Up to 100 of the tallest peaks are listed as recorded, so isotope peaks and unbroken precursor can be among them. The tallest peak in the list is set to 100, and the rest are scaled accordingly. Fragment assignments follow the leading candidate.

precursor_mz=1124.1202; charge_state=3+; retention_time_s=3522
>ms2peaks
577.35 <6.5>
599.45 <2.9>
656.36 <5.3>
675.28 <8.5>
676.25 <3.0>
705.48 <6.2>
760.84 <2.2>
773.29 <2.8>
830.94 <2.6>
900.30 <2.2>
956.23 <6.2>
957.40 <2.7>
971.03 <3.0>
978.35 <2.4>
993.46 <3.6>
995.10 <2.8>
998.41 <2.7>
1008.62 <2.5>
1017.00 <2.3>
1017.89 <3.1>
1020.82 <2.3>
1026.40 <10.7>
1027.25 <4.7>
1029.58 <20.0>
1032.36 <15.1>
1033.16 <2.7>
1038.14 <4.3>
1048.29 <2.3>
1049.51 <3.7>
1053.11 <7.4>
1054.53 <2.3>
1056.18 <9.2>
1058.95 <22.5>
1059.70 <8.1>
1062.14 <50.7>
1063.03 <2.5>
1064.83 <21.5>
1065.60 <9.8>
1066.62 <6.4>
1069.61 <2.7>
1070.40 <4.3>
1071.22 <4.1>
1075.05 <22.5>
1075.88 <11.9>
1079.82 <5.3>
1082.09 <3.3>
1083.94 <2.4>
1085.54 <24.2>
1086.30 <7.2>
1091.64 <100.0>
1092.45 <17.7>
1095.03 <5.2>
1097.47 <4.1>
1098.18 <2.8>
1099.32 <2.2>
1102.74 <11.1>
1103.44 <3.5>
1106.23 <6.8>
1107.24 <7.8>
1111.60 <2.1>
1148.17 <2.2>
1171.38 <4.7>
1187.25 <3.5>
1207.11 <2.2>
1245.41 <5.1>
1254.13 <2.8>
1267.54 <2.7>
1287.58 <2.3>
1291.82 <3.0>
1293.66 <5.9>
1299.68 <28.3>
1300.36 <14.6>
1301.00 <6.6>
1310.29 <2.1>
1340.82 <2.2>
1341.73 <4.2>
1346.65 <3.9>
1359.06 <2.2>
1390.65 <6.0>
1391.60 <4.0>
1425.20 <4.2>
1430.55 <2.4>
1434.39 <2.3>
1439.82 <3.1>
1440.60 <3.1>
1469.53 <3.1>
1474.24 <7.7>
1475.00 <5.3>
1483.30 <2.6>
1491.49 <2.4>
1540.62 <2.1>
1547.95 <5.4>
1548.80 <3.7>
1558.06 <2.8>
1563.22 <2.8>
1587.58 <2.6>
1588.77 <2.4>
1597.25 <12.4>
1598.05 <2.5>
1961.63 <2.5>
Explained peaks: 675.28 [b(6)-H3PO4] | 676.25 [b(6)-H3PO4 isotope] | 773.29 [b(6)] | 993.46 [b(20)-H3PO4++] | 998.41 [b(8)] | 1029.58 [y(9)] | 1032.36 [b(30)-H3PO4+++] | 1058.95 [b(30)-H2O+++] | 1064.83 [b(30)+++] | 1091.64 [p-H3PO4+++] | 1287.58 [y(11)] | 1293.66 [b(24)++] | 1299.68 [y(25)++] | 1434.39 [b(27)-H3PO4++] | 1469.53 [y(13)-H2O] | 1547.95 [b(30)-H3PO4++] | 1961.63 [y(19)]
Top candidate: KKS(ph)PAT(ph)PQAKPDGAAGM(ox)AAEEEEDEYSGGLC(cam), probability 0.99
Theoretical neutral mass: 3369.3456 Da
Precursor error: -2.0 ppm
Bond coverage: 7 of 30
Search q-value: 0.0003
Stretches of unproven order: K1-T6, P7-Q8, A9-D12, G13-E20, E23-D24, E25-L30

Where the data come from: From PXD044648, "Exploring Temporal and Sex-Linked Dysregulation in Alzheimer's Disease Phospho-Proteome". Organism of origin: Mus musculus. Sample conditions: material: hippocampus; time: 9 months of age; extract: TiO2-enriched phosphopeptides. Proteins were digested with trypsin. The instrument in this experiment was LTQ Orbitrap Elite; ions were fragmented by CID. Fragment m/z values are accurate only to about 0.5.